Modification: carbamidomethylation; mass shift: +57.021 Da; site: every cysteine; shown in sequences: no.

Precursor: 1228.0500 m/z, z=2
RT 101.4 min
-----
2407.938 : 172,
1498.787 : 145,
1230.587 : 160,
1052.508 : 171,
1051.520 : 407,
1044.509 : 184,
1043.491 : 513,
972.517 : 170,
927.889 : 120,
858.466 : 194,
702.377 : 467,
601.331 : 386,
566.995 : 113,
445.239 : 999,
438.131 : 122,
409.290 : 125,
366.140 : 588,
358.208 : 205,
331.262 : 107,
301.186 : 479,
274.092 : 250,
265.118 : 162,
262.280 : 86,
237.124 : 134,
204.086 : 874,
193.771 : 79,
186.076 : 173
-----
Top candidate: TYASTEQEQDAEENGVTGVSGPGK at M+1 (90%)
Modifications: none | Elemental formula: C100H156N28O44 | Calculated mass: 2453.0830 Da | Bond coverage: 9 of 23 | Precursor neutral mass: 2454.085 Da (M+1 peak) | Order taken from the database: T1-Y2, A3-A11, G15-V16, G18-V19, P22-K24
Marked peaks: {"a2": 237.12, "b2": 265.12, "y3": 301.19, "y4": 358.21, "y5": 445.24, "y7": 601.33, "y8": 702.38, "y10": 858.47, "y11": 972.52, "y13": 1230.59}

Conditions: Source species: Homo sapiens. Recorded for this sample: material: eutopic endometrial stromal cells; clinical group: control (no endometriosis); method: SILAC spike-in standard, Q Exactive LC-MS/MS. Protein digestion was performed with trypsin. Fragmentation was carried out by HCD.